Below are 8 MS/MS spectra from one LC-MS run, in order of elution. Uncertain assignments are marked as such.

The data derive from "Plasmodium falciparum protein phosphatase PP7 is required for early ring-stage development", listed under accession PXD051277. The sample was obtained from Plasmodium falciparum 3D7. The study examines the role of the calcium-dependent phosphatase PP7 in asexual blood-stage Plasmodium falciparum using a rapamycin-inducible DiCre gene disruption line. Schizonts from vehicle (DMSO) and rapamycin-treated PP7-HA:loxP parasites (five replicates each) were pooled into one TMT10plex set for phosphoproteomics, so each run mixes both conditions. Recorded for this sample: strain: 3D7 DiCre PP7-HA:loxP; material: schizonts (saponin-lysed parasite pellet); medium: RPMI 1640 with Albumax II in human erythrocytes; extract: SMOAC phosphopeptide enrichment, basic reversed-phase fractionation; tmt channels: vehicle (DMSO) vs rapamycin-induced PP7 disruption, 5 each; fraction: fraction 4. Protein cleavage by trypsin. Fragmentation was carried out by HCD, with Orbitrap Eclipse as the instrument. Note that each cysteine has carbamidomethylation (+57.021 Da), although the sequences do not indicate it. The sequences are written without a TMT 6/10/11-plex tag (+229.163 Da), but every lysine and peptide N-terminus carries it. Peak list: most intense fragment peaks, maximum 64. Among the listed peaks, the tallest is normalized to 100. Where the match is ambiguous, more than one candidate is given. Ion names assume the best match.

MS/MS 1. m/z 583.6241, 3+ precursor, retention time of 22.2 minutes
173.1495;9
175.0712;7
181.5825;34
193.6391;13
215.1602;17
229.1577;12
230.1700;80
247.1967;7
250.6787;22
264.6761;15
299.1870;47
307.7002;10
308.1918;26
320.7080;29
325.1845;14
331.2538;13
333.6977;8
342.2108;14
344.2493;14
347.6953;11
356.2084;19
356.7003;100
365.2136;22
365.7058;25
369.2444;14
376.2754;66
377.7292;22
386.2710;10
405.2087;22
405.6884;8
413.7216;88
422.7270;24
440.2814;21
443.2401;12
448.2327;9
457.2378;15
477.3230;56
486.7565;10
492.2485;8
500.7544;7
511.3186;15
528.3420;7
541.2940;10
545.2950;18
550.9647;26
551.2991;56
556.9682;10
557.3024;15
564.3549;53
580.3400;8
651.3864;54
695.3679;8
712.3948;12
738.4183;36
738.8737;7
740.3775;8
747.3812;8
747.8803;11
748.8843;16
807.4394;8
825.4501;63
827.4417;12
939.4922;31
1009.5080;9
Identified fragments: 376.2754 -> y1 +K, 477.3230 -> y2 +T, 564.3549 -> y3 +S, 651.3864 -> y4 +S, 738.4183 -> y5 +S, 386.2710 -> b1 +R, 193.6391 -> b1(2+), 229.1577 -> b2(2+) +A, 528.3420 -> b3 +A, 264.6761 -> b3(2+), 308.1918 -> b4(2+) +S, 365.2136 -> b5(2+) +N, 422.7270 -> b6(2+) +N[+0.9840], 807.4394 -> y6-98, 440.2814 -> b2-17, 511.3186 -> b3-17, 299.1870 -> b4-18(2+), 712.3948 -> b5-17, 356.2084 -> b5-18(2+), 356.7003 -> b5-17(2+), 413.7216 -> b6-18(2+), 457.2378 -> b7-98(2+), 500.7544 -> b8-98(2+), 550.9647 -> p-98(3+), 175.0712 -> int(SS), 230.1700 -> intact tag
Putative IDs:
1. RAASNN[+0.9840]S[+79.9663]SSSTK	weak, 50%
2. RAASN[+0.9840]NS[+79.9663]SSSTK	very weak, 35%
Taxon: Plasmodium falciparum

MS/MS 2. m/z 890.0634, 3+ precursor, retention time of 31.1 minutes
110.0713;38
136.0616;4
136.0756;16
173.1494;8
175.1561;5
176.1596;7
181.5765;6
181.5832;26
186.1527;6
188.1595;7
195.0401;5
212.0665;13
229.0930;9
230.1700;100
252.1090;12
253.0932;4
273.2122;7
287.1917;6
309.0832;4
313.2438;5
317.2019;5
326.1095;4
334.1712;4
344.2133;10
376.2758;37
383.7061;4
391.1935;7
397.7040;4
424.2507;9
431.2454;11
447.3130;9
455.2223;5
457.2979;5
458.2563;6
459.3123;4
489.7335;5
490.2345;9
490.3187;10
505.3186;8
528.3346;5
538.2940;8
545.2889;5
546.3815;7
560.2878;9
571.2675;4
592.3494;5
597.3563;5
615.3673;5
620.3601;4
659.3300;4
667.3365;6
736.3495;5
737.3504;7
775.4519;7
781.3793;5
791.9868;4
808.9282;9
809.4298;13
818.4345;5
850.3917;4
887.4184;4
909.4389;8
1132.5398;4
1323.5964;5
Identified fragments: 376.2758 -> y1 +K, 287.1917 -> b1 +G, 424.2507 -> b2 +H, 538.2940 -> b3 +N, 667.3365 -> b4 +E, 334.1712 -> b4(2+), 781.3793 -> b5 +N, 391.1935 -> b5(2+), 909.4389 -> b6 +Q, 455.2223 -> b6(2+), 459.3123 -> y2-64, 397.7040 -> y5-17(2+), 489.7335 -> b7-98(2+), 571.2675 -> b8-98(2+), 110.0713 -> imm H, 136.0756 -> imm Y, 230.1700 -> intact tag, 490.2345 -> b7-98(2+) 13C
Putative IDs:
1. GHNENQS[+79.9663]YYQSTHNSSM[+15.9949]K as its M+2 isotope	weak, 60%

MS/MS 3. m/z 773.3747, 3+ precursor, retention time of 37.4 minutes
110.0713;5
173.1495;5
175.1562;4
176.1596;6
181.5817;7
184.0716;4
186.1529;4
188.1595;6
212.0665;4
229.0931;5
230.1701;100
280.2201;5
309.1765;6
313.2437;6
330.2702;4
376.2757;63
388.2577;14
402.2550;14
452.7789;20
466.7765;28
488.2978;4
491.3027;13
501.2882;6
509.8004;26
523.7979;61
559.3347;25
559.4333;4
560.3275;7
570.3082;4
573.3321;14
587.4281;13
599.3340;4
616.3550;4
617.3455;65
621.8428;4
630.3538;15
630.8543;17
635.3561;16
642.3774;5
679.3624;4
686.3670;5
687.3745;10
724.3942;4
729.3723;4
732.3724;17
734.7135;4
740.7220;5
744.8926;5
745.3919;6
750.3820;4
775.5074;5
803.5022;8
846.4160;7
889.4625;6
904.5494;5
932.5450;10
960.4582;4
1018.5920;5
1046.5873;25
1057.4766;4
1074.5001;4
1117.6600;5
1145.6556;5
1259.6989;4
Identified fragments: none
Putative IDs: not identified

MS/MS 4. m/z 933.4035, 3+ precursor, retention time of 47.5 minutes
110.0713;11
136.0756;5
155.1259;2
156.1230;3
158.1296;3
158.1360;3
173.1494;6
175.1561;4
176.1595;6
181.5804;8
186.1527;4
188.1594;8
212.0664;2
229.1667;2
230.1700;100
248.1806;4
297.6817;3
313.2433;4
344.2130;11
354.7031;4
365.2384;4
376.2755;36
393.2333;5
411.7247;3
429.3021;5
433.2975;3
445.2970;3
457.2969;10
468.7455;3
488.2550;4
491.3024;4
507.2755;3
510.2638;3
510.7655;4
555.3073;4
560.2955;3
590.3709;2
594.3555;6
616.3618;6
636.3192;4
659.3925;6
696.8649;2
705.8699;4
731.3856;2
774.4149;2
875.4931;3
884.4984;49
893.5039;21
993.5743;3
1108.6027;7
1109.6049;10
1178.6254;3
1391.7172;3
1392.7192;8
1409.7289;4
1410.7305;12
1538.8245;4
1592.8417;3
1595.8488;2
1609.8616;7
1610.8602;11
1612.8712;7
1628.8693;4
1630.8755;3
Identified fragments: 376.2755 -> y1 +K, 344.2130 -> b1 +N, 457.2969 -> b2 +I, 594.3555 -> b3 +H, 297.6817 -> b3(2+), 354.7031 -> b4(2+) +N, 411.7247 -> b5(2+) +N, 468.7455 -> b6(2+) +N, 445.2970 -> y2-98, 616.3618 -> y4-98, 731.3856 -> y5-98, 510.2638 -> b7-98(2+), 429.3021 -> a2, 110.0713 -> imm H, 136.0756 -> imm Y, 230.1700 -> intact tag, 510.7655 -> b7-98(2+) 13C
Putative IDs:
1. NIHNNNT[+79.9663]VEYNSEEDGNS[+79.9663]K as its M+2 isotope	weak, 55%
2. NIHNNNTVEY[+79.9663]NSEEDGNS[+79.9663]K as its M+2 isotope	very weak, 10%
3. NIHNNNTVEYNS[+79.9663]EEDGNS[+79.9663]K as its M+2 isotope	very weak, 5%
These differ only in where the modification sits.

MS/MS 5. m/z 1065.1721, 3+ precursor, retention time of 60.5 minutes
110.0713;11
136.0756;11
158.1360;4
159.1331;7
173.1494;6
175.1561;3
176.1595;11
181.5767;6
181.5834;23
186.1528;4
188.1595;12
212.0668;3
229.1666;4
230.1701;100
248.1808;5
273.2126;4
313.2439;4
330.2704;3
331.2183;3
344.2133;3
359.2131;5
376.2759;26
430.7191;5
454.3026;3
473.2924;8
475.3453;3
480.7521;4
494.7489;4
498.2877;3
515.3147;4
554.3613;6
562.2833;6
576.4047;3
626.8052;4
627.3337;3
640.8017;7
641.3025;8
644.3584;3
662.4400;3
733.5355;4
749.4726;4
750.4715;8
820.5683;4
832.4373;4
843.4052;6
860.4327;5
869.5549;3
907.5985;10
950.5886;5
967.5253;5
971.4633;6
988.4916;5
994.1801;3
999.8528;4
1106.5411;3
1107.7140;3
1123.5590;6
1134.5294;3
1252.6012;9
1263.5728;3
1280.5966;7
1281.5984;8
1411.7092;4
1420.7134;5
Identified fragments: 376.2759 -> y1 +K, 733.5355 -> y2 +K, 820.5683 -> y3 +S, 907.5985 -> y4 +S, 454.3026 -> y4(2+), 1107.7140 -> y6 +TV, 554.3613 -> y6(2+), 359.2131 -> b1 +E, 515.3147 -> b2 +R, 644.3584 -> b3 +E, 860.4327 -> b5 +SE, 430.7191 -> b5(2+), 988.4916 -> b6 +Q, 494.7489 -> b6(2+), 1280.5966 -> b8 +YE, 640.8017 -> b8(2+), 498.2877 -> b2-17, 627.3337 -> b3-17, 843.4052 -> b5-17, 971.4633 -> b6-17, 1134.5294 -> b7-17, 1263.5728 -> b8-17, 331.2183 -> a1, 832.4373 -> a5, 1252.6012 -> a8, 136.0756 -> imm Y, 230.1701 -> intact tag, 641.3025 -> b8(2+) 13C, 1281.5984 -> b8 13C
Putative IDs:
1. ERESEQYEIS[+79.9663]S[+79.9663]ENDTVSSKK as its M+1 isotope	strong, 95%
Taxon: Plasmodium falciparum

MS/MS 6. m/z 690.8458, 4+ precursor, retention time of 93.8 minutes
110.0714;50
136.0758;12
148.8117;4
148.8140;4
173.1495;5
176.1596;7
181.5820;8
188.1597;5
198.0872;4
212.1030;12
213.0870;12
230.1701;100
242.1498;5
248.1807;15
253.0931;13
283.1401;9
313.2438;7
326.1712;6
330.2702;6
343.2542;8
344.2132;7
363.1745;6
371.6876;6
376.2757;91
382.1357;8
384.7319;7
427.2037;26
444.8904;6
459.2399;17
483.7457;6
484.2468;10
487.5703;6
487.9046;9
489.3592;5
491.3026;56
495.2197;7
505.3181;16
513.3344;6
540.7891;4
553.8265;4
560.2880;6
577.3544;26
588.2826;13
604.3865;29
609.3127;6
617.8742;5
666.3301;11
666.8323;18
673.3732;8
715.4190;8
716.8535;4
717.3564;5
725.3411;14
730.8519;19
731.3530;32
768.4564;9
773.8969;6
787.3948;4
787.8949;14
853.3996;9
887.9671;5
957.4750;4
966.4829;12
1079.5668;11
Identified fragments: 376.2757 -> y1 +K, 491.3026 -> y2 +D, 604.3865 -> y3 +L, 344.2132 -> b1 +N, 459.2399 -> b2 +D, 588.2826 -> b3 +E, 725.3411 -> b4 +H, 363.1745 -> b4(2+), 853.3996 -> b5 +Q, 427.2037 -> b5(2+), 966.4829 -> b6 +I, 483.7457 -> b6(2+), 1079.5668 -> b7 +L, 666.3301 -> b9(2+) +HD, 730.8519 -> b10(2+) +E, 487.5703 -> b10(3+), 787.3948 -> b11(2+) +I, 715.4190 -> y4-17, 560.2880 -> a3, 242.1498 -> int(QI), 253.0931 -> int(HD), 382.1357 -> int(DEH), 495.2197 -> int(LHDE), 110.0714 -> imm H, 230.1701 -> intact tag, 484.2468 -> b6(2+) 13C, 487.9046 -> b10(3+) 13C, 666.8323 -> b9(2+) 13C, 731.3530 -> b10(2+) 13C, 787.8949 -> b11(2+) 13C
Putative IDs:
1. NDEHQILHDEILS[+79.9663]SSQLDK as its M+1 isotope	very weak, 35%
2. NDEHQILHDEILSS[+79.9663]SQLDK as its M+1 isotope	very weak, 35%
3. NDEHQILHDEILSSS[+79.9663]QLDK as its M+1 isotope	very weak, 30%
These differ only in where the modification sits.
Taxon: Plasmodium falciparum

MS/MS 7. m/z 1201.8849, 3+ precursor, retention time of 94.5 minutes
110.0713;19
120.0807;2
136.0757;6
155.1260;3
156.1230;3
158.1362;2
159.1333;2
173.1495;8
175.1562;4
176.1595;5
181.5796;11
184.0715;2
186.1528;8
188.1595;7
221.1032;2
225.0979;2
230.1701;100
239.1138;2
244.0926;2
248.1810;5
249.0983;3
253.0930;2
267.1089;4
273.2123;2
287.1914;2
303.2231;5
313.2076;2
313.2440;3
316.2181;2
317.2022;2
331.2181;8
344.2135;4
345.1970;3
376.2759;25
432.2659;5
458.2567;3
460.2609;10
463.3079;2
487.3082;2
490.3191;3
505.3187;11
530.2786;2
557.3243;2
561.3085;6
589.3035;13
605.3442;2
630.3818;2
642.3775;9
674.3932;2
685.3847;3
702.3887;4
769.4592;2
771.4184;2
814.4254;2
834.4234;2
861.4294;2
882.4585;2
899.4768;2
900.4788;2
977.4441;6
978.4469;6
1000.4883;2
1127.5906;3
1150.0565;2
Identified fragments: 376.2759 -> y1 +K, 505.3187 -> y2 +E, 642.3775 -> y3 +H, 771.4184 -> y4 +E, 899.4768 -> y5 +Q, 1127.5906 -> y7 +ID, 331.2181 -> b1 +T, 460.2609 -> b2 +E, 589.3035 -> b3 +E, 702.3887 -> b4 +I, 977.4441 -> b6 +CD, 487.3082 -> y2-18, 882.4585 -> y5-17, 303.2231 -> a1, 432.2659 -> a2, 561.3085 -> a3, 674.3932 -> a4, 110.0713 -> imm H, 120.0807 -> imm F, 230.1701 -> intact tag, 900.4788 -> y5 13C, 978.4469 -> b6 13C
Putative IDs:
1. TEEICDTTKS[+79.9663]DNS[+79.9663]FLDIDQEHEK as its M+2 isotope	very weak, 25%
2. TEEICDT[+79.9663]TKS[+79.9663]DNSFLDIDQEHEK as its M+2 isotope	very weak, 20%
3. TEEICDT[+79.9663]TKSDNS[+79.9663]FLDIDQEHEK as its M+2 isotope	very weak, 15%
4. TEEICDTT[+79.9663]KS[+79.9663]DNSFLDIDQEHEK as its M+2 isotope	very weak, 15%
These differ only in where the modification sits.

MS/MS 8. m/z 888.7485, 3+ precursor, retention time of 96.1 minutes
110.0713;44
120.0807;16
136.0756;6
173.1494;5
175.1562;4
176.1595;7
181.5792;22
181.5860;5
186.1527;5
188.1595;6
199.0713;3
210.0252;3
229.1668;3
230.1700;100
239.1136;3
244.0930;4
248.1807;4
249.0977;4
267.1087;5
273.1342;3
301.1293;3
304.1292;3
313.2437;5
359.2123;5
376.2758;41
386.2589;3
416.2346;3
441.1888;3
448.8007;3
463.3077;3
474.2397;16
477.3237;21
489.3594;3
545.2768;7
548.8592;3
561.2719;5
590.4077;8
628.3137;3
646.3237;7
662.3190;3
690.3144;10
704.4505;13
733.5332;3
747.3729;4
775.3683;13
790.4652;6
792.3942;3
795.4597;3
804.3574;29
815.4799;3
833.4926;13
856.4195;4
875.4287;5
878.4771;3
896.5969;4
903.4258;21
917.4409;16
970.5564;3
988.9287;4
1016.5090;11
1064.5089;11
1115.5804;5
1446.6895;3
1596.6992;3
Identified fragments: 376.2758 -> y1 +K, 477.3237 -> y2 +T, 590.4077 -> y3 +L, 704.4505 -> y4 +N, 833.4926 -> y5 +E, 970.5564 -> y6 +H, 359.2123 -> b1 +E, 474.2397 -> b2 +D, 561.2719 -> b3 +S, 690.3144 -> b4 +E, 804.3574 -> b5 +N, 917.4409 -> b6 +I, 1064.5089 -> b7 +F, 815.4799 -> y5-18, 662.3190 -> a4, 239.1136 -> int(EH-28), 244.0930 -> int(EN), 249.0977 -> int(EH-18), 267.1087 -> int(EH), 110.0713 -> imm H, 120.0807 -> imm F, 230.1700 -> intact tag
Putative IDs:
1. EDSENIFFS[+79.9663]EGEHENLTK as its M+1 isotope	very strong, 99%
Taxon: Plasmodium falciparum